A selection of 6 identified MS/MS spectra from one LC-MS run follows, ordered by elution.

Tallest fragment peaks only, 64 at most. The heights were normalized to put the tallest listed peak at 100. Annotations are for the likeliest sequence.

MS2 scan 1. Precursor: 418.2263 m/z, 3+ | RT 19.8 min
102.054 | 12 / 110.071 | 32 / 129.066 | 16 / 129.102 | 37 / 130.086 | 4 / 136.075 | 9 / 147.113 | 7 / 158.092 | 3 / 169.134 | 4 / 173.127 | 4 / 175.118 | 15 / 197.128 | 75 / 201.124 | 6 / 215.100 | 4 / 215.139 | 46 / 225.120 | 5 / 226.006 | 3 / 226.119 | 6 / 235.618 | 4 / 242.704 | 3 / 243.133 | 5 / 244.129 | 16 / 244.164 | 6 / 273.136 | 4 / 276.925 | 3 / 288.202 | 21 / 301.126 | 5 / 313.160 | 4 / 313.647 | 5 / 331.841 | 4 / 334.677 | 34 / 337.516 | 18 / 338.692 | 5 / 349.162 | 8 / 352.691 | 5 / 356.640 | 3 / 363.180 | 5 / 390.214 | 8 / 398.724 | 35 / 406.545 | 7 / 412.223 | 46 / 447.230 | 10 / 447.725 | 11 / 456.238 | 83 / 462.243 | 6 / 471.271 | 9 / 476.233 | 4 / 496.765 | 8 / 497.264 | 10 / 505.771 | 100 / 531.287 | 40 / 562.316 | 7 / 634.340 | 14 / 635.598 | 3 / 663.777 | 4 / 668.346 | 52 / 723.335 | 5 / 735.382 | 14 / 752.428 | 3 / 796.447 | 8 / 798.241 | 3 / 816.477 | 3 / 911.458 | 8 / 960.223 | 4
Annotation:
* 175.12 = y1 +R
* 288.20 = y2 +L
* 531.29 = y4 +NE
* 668.35 = y5 +H
* 334.68 = y5++
* 796.45 = y6 +K
* 398.72 = y6++
* 456.24 = y7++ +N(deam)
* 505.77 = y8++ +V
* 337.52 = y8+++
* 562.32 = y9++ +I
* 243.13 = b2 +EI
* 158.09 = y1-NH3
* 390.21 = y6-NH3++
* 447.23 = y7-H2O++
* 447.73 = y7-NH3++
* 496.77 = y8-H2O++
* 225.12 = b2-H2O
* 352.69 = b6-H2O++
* 102.05 = a1
* 215.14 = a2
* 412.22 = precursor-H2O+++
* 215.10 = internal-VN(deam)
* 244.13 = internal-N(deam)K
* 110.07 = immonium H
* 497.26 = y8-H2O++ 13C
Call: EIVN(deam)KHNELR
Confidence: confident, 99%
PTMs: deamidation on N4; Measured neutral mass: 1251.657 Da

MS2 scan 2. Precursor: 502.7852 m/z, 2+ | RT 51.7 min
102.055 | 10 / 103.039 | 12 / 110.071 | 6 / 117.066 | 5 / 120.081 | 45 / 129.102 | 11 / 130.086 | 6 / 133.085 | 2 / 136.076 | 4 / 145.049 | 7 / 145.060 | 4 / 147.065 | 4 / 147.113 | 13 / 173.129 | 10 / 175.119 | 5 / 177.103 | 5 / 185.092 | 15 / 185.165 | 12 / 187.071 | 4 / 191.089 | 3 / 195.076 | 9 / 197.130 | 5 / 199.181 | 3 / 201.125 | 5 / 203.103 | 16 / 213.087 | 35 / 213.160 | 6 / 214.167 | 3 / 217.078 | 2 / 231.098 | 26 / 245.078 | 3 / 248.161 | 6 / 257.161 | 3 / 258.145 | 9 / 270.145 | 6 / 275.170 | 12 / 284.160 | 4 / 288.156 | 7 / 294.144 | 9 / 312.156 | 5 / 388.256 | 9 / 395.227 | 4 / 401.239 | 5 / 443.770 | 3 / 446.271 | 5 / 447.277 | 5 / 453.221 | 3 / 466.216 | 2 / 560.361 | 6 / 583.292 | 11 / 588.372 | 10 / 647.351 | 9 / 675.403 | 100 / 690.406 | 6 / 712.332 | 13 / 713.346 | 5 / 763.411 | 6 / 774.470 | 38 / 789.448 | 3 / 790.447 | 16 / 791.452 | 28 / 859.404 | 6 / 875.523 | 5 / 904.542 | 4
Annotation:
* 147.11 = y1 +K
* 275.17 = y2 +Q
* 388.26 = y3 +L
* 588.37 = y5 +SL
* 675.40 = y6 +S
* 774.47 = y7 +V
* 875.52 = y8 +T
* 231.10 = b2 +(ac)-ST
* 129.10 = y1-H2O
* 130.09 = y1-NH3
* 257.16 = y2-H2O
* 258.15 = y2-NH3
* 213.09 = b2-H2O
* 312.16 = b3-H2O
* 102.06 = a1
* 203.10 = a2
* 173.13 = internal-TV-CO
* 201.13 = internal-TV
* 270.15 = internal-TVS-H2O
* 288.16 = internal-TVS
* 401.24 = internal-SSLL
Call: (ac)-STVSSLLQK
Confidence: confident, 99%
PTMs: acetylation on the N-terminus; Measured neutral mass: 1003.556 Da

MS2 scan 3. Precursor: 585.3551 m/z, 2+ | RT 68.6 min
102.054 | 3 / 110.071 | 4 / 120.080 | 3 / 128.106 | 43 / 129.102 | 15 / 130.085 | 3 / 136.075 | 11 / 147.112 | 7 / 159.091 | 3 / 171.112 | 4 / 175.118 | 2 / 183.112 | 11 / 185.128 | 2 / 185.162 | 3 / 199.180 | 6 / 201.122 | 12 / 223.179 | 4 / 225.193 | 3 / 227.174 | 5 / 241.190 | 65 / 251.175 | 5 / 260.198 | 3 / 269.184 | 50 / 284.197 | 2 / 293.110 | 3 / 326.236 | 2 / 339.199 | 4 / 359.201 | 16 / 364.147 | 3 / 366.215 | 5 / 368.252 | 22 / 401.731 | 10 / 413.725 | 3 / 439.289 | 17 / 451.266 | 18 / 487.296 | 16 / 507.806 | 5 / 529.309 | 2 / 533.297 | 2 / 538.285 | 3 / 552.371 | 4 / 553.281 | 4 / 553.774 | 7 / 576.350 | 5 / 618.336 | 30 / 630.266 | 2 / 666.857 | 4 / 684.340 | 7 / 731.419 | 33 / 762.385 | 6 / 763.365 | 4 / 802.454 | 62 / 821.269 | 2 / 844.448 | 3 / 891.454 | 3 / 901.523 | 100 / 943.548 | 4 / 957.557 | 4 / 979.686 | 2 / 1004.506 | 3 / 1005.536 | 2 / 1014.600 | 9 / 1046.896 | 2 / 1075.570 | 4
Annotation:
* 175.12 = y1 +R
* 359.20 = y3 +PS
* 487.30 = y4 +K
* 618.34 = y5 +M
* 731.42 = y6 +L
* 366.22 = y6++
* 802.45 = y7 +A
* 401.73 = y7++
* 901.52 = y8 +V
* 451.27 = y8++
* 1014.60 = y9 +I
* 507.81 = y9++
* 269.18 = b2 +(ac)-LI
* 368.25 = b3 +V
* 439.29 = b4 +A
* 552.37 = b5 +L
* 251.18 = b2-H2O
* 128.11 = a1
* 241.19 = a2
* 576.35 = precursor-H2O++
* 171.11 = internal-VA
* 185.13 = internal-AL
* 284.20 = internal-IVA
Call: (ac)-LIVALMKPSR
Confidence: confident, 99%
PTMs: acetylation on the N-terminus; Measured neutral mass: 1168.696 Da

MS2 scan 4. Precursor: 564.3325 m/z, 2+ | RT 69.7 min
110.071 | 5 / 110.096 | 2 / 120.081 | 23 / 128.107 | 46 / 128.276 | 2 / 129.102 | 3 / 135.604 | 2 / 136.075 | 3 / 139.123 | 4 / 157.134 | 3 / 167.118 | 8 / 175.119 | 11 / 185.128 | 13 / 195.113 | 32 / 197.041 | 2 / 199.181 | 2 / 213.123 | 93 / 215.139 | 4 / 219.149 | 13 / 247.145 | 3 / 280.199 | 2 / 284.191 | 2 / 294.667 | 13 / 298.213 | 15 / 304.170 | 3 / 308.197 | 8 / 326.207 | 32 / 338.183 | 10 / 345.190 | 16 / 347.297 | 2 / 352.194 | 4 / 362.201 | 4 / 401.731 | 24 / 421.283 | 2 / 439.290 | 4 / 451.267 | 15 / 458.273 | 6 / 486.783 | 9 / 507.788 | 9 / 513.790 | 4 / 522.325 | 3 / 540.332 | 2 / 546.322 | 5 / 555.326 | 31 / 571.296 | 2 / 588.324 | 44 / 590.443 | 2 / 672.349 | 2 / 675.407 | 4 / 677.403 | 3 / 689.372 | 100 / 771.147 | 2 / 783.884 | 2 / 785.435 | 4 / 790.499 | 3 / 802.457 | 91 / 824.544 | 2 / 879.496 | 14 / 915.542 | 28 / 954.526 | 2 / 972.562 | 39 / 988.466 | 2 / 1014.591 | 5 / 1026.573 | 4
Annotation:
* 175.12 = y1 +R
* 338.18 = y2 +Y
* 451.27 = y3 +L
* 588.32 = y4 +H
* 294.67 = y4++
* 689.37 = y5 +T
* 345.19 = y5++
* 802.46 = y6 +L
* 401.73 = y6++
* 915.54 = y7 +I
* 458.27 = y7++
* 972.56 = y8 +G
* 486.78 = y8++
* 213.12 = b2 +(ac)-LG
* 326.21 = b3 +I
* 439.29 = b4 +L
* 677.40 = b6 +TH
* 571.30 = y4-NH3
* 672.35 = y5-NH3
* 785.44 = y6-NH3
* 195.11 = b2-H2O
* 308.20 = b3-H2O
* 421.28 = b4-H2O
* 522.33 = b5-H2O
* 128.11 = a1
* 185.13 = a2
* 298.21 = a3
* 555.33 = precursor-H2O++
* 215.14 = internal-LT
* 110.07 = immonium H
* 136.08 = immonium Y
Call: (ac)-LGILTHLYR
Confidence: confident, 99%
PTMs: acetylation on the N-terminus; Measured neutral mass: 1126.650 Da

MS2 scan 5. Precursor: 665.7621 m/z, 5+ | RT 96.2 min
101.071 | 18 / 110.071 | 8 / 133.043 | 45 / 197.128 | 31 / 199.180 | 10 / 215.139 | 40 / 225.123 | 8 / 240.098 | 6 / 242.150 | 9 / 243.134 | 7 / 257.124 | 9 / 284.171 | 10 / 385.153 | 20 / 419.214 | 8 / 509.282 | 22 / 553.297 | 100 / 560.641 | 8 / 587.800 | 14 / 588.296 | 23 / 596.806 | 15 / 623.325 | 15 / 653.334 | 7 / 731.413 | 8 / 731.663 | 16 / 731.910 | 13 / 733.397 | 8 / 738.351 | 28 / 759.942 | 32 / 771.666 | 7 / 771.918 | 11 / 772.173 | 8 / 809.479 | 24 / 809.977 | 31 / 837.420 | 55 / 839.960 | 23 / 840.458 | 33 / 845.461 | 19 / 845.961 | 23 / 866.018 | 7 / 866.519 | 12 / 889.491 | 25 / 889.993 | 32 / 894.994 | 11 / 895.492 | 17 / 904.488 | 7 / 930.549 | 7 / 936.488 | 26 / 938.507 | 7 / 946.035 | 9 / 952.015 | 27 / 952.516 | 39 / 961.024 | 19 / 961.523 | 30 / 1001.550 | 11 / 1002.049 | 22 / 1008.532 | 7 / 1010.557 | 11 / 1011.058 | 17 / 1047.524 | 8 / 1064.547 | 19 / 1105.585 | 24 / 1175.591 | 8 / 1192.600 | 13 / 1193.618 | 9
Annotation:
* 284.17 = y2 +HK
* 509.28 = y4 +PQ
* 623.33 = y5 +N
* 738.35 = y6 +D
* 837.42 = y7 +V
* 419.21 = y7++
* 936.49 = y8 +V
* 1064.55 = y9 +Q
* 1192.60 = y10 +Q
* 596.81 = y10++
* 243.13 = b2 +EI
* 961.02 = b16++
* 1010.56 = b17++ +V
* 1047.52 = y9-NH3
* 587.80 = y10-H2O++
* 588.30 = y10-NH3++
* 225.12 = b2-H2O
* 385.15 = b3-H2O
* 845.46 = b14-H2O++
* 894.99 = b15-H2O++
* 895.49 = b15-NH3++
* 952.02 = b16-H2O++
* 1001.55 = b17-H2O++
* 1002.05 = b17-NH3++
* 215.14 = a2
* 242.15 = internal-IQ
* 257.12 = internal-QQ
* 101.07 = immonium Q
* 110.07 = immonium H
* 133.04 = immonium C(cam)
* 845.96 = b14-H2O++ 13C
* 952.52 = b16-H2O++ 13C
* 961.52 = b16++ 13C
* 1011.06 = b17++ 13C
Call: EIC(cam)PLIRIFIHSLDVNVIQQVVDNPQHK
Confidence: probable, 90%
PTMs: carbamidomethylation on C3; Measured neutral mass: 3323.774 Da

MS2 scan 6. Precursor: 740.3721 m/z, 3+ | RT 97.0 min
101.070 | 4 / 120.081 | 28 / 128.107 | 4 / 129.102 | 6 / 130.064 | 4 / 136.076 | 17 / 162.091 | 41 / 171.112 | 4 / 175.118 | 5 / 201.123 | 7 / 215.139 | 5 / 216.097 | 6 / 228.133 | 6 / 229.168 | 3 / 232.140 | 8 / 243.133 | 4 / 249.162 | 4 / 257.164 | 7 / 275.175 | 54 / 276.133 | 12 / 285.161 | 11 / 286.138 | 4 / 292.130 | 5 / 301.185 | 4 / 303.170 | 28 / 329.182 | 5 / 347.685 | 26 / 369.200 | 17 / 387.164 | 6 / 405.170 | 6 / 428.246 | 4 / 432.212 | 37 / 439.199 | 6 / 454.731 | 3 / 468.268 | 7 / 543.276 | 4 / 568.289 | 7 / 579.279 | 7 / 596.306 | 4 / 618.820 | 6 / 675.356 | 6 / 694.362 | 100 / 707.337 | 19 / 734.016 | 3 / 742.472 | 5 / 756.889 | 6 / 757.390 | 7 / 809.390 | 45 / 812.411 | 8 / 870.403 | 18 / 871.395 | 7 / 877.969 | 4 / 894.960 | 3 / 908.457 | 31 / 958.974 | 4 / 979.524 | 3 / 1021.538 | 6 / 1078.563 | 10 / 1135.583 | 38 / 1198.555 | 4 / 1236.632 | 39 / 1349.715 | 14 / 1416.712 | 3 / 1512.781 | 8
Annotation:
* 175.12 = y1 +R
* 232.14 = y2 +G
* 369.20 = y3 +H
* 468.27 = y4 +V
* 694.36 = y6 +PE
* 347.69 = y6++
* 809.39 = y7 +D
* 908.46 = y8 +V
* 454.73 = y8++
* 1021.54 = y9 +L
* 1078.56 = y10 +G
* 1135.58 = y11 +G
* 1236.63 = y12 +T
* 618.82 = y12++
* 1349.72 = y13 +L
* 675.36 = y13++
* 1512.78 = y14 +Y
* 756.89 = y14++
* 958.97 = y17++ +EFQ
* 303.17 = b2 +(ac)-FL
* 432.21 = b3 +E
* 579.28 = b4 +F
* 707.34 = b5 +Q
* 870.40 = b6 +Y
* 812.41 = y15-NH3++
* 285.16 = b2-H2O
* 162.09 = a1
* 275.18 = a2
* 171.11 = internal-GL
* 215.14 = internal-LT
* 216.10 = internal-TGG
* 228.13 = internal-GGL
* 243.13 = internal-LE
* 276.13 = internal-FQ
* 292.13 = internal-QY
* 329.18 = internal-LTGG
* 439.20 = internal-FQY
* 101.07 = immonium Q
* 120.08 = immonium F
* 136.08 = immonium Y
* 757.39 = y14++ 13C
Call: (ac)-FLEFQYLTGGLVDPEVHGR
Confidence: confident, 99%
PTMs: acetylation on the N-terminus; Measured neutral mass: 2218.094 Da

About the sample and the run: The sample material stems from Homo sapiens. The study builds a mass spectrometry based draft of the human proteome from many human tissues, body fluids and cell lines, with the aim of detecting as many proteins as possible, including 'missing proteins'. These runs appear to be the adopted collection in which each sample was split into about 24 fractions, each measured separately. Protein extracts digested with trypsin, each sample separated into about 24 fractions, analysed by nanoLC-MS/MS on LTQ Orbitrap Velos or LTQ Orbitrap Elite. Protease: trypsin. Dissociation method: HCD.